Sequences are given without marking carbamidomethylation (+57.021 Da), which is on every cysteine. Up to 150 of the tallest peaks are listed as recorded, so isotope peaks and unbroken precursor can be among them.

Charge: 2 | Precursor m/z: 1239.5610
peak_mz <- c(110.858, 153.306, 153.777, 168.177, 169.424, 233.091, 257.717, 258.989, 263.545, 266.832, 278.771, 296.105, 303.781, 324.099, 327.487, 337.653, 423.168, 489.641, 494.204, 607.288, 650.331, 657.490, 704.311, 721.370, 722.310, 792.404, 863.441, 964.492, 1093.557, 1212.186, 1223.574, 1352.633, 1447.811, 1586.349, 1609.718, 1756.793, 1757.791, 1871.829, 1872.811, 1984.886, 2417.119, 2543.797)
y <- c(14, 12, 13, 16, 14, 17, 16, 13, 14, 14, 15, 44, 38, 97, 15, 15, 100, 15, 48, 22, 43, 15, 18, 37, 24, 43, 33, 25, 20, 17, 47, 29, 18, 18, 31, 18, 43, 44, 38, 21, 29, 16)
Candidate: CYVALDFEQEMQTAAASSSLEK
How sure: firm, 99%
Molecular formula: C105H164N26O39S2; Calculated mass: 2477.1090 Da; Precursor error: -0.6 ppm; Matched intensity: 61%; Measured neutral mass: 2477.107 Da; Cleavage: one end was not made by the enzyme
Assigned peaks: 650.331 -> y6, 721.370 -> y7, 792.404 -> y8, 863.441 -> y9, 964.492 -> y10, 1223.574 -> y12, 1352.633 -> y13, 1609.718 -> y15, 1756.793 -> y16, 1871.829 -> y17, 1984.886 -> y18, 324.099 -> b2, 423.168 -> b3, 494.204 -> b4, 607.288 -> b5, 722.310 -> b6, 704.311 -> b6-18, 296.105 -> a2

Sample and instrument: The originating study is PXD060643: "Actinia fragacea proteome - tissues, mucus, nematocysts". The biological material was derived from Actinia fragacea. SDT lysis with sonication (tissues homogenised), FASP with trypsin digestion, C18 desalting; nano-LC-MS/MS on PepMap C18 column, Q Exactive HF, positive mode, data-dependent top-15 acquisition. Experimental condition: extract: SDT buffer protein extract, trypsin digest. The digesting enzyme was trypsin. Run on Q Exactive HF, fragmented with HCD.